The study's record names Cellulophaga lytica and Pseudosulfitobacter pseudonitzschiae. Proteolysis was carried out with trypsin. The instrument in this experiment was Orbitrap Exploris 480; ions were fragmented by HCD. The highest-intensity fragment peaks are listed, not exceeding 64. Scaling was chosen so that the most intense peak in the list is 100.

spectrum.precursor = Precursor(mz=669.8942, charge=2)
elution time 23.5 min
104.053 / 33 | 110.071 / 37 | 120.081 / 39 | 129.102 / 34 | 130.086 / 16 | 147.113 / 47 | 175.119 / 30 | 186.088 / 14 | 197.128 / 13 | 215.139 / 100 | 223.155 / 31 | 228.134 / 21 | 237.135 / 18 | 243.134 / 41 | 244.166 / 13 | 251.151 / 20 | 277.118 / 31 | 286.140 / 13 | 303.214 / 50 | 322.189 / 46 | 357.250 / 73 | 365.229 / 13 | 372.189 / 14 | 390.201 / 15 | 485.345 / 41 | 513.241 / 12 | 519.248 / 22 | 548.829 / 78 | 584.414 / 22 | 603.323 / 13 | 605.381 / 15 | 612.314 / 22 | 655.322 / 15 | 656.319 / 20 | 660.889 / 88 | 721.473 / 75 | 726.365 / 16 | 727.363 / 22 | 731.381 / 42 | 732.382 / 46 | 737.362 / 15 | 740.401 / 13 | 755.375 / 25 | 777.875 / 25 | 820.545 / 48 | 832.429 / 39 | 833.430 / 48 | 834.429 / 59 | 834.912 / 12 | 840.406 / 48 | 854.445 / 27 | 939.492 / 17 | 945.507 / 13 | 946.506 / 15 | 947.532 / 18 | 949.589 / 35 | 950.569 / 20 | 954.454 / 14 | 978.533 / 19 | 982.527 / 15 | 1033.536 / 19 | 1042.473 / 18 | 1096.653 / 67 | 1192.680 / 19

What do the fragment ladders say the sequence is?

The precursor has m/z 669.8942 and charge 2+, which gives a neutral mass of 1337.774 Da.

Take water plus a proton (19.018) as the start and read the y series from the C-terminus:
y1 147.113: +128.095 = K
y3 357.250: +210.137 = a gap (could be L/I + P, in either order)
y4 485.345: +128.095 = K
y5 584.414: +99.069 = V
y6 721.473: +137.059 = H
y7 820.545: +99.072 = V
y8 949.589: +129.044 = E
y9 1096.653: +147.064 = F
MH+ exceeds the last y ion by 242.13, corresponding to a gap (could be E + L/I, or K + N, in either order)

b series read N-terminus first; origin at a proton (1.007):
b2 243.134: +242.127 = a gap (could be E + L/I, or K + N, in either order)
b3 390.201: +147.067 = F
b4 519.248: +129.047 = E
b6 755.375: +236.127 = a gap (could be H + V, in either order)
b7 854.445: +99.070 = V
b8 982.527: +128.082 = K
b10 1192.680: +210.153 = a gap (could be L/I + P, in either order)
Mass difference, last b ion to MH+ minus H2O: 128.09 = K

These steps get as far as <gap 242.127>FEVHVK<gap 210.153>K, leaving the gaps open.

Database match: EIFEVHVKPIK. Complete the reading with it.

Gap 242.127 -> EI (242.127)
Gap 210.153 -> PI (210.137)
Whole peptide: calculated 1337.771 Da, measured 1337.774.

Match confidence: confident, 99%
Fragment ions:
* 147.113 = y1
* 357.250 = y3
* 485.345 = y4
* 584.414 = y5
* 721.473 = y6
* 820.545 = y7
* 949.589 = y8
* 1096.653 = y9
* 548.829 = y9^2
* 605.381 = y10^2
* 243.134 = b2
* 390.201 = b3
* 519.248 = b4
* 755.375 = b6
* 854.445 = b7
* 982.527 = b8
* 1192.680 = b10
* 129.102 = y1-H2O
* 130.086 = y1-NH3
* 372.189 = b3-H2O
* 737.362 = b6-H2O
* 215.139 = a2
* 660.889 = parent-H2O^2
* 237.135 = internal-VH
* 277.118 = internal-FE
* 365.229 = internal-HVK
* 110.071 = Imm-H
* 120.081 = Imm-F
Probable co-eluting peptide: HIQFEANMSLTGANADKR (3+, m/z 668.33): y1 175.119, b2 251.151, y2 303.214, y5 603.323, b5 655.322, y7 731.381, y8 832.429, b7 840.406, y9 945.507